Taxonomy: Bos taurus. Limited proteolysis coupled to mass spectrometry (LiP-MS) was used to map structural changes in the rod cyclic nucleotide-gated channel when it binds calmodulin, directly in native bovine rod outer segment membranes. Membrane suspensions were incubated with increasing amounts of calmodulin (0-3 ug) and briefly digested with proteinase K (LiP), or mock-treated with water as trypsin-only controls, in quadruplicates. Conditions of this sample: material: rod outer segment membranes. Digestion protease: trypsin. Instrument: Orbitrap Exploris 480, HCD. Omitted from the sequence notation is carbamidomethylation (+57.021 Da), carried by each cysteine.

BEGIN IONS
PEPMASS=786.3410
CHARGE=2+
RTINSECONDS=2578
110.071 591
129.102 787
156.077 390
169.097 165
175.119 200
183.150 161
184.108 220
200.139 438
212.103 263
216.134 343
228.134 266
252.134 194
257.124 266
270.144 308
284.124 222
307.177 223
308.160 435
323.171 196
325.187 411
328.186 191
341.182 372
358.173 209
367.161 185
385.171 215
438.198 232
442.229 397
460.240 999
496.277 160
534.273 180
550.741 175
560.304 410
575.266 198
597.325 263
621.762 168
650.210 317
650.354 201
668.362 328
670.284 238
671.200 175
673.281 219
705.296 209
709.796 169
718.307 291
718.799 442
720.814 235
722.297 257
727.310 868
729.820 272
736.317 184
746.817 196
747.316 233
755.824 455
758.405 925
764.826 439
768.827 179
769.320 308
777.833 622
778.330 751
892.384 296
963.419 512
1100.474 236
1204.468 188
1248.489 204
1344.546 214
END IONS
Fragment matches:
mz,ion
110.071,imm. H
200.139,a2
228.134,b2
534.273,y4
550.741,y9²⁺
720.814,y12-NH3²⁺
777.833,p-NH3²⁺
778.330,y6
892.384,y7
963.419,y8
1100.474,y9
1344.546,y11
Peptide matches:
1. NIDEHANEDVERM: 99%
Modifications: none; Theoretical neutral mass: 1570.6682 Da; Precursor error: -0.5 ppm; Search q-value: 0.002; Protein's organism: Bos taurus; Precursor neutral mass: 1570.667 Da; Specificity: one end was not made by the enzyme; Order taken from the database: N1-I2, D3-E4, E8-D9, V10-M13